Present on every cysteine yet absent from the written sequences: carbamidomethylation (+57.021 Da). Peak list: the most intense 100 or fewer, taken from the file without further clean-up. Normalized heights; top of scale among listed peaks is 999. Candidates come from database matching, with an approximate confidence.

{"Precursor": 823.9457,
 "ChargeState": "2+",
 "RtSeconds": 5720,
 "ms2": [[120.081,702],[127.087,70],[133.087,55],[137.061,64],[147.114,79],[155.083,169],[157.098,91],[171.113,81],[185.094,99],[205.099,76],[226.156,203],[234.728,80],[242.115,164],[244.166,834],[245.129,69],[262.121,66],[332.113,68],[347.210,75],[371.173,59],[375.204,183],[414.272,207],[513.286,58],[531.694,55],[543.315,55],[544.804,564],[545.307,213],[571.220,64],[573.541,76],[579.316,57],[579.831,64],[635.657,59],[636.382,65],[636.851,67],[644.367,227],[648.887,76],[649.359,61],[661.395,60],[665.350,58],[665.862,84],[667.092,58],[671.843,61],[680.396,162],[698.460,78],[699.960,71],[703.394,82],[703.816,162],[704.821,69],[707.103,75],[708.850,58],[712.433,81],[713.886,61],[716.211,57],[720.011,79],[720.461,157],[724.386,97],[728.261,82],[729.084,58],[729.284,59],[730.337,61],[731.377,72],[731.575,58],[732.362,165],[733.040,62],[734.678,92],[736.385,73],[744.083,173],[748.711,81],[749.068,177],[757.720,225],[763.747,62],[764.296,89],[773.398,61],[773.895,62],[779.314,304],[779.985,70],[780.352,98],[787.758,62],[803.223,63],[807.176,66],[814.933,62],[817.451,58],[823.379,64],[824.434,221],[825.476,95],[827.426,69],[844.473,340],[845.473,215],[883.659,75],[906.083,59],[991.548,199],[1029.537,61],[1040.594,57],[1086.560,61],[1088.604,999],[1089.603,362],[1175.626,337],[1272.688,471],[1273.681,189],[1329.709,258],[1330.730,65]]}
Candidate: IGFGPSPFSLTEGLPK
Estimated confidence: very high
Elemental formula: C78H119N17O22; Theoretical neutral mass: 1645.8716 Da; Mass error: +3.2 ppm; Explained intensity: 58%; Bond coverage: 12 of 15; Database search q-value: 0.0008; From protein: Neurofilament heavy polypeptide (Nefh, P19246); Location: 411-426; Protein's organism: Mus musculus; Precursor neutral mass: 1645.877 Da; Order not fixed by the main ion series: I1-G2, S9-L10, G13-L14
Peak annotations: 120.081 -> imm(F), 127.087 -> internal GP-28, 147.114 -> y1, 155.083 -> internal GP, 157.098 -> internal PS-28, 171.113 -> b2, 185.094 -> internal PS, 205.099 -> internal GF, 226.156 -> y2-18, 242.115 -> internal GPS, 244.166 -> y2, 245.129 -> internal PF, 262.121 -> internal GFG, 347.210 -> a4, 375.204 -> b4, 414.272 -> y4, 543.315 -> y5, 544.804 -> y10^2, 545.307 -> y10^2+i, 579.316 -> y11-18^2, 636.851 -> y12^2, 644.367 -> y6, 814.933 -> p-18^2, 844.473 -> y8, 845.473 -> y8+i, 991.548 -> y9, 1086.560 -> b11-18, 1088.604 -> y10, 1089.603 -> y10+i, 1175.626 -> y11, 1272.688 -> y12, 1273.681 -> y12+i, 1329.709 -> y13

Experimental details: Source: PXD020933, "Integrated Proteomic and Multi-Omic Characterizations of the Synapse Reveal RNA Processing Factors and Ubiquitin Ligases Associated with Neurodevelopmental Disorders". Species in the dataset: Homo sapiens and Mus musculus. Experimental condition: material: cortex; genotype: wild type; treatment: immunoprecipitation with anti-CUL3; time: adult; extract: immunoprecipitate. For digestion, trypsin was used. Spectra were acquired by HCD fragmentation; the instrument was Q Exactive.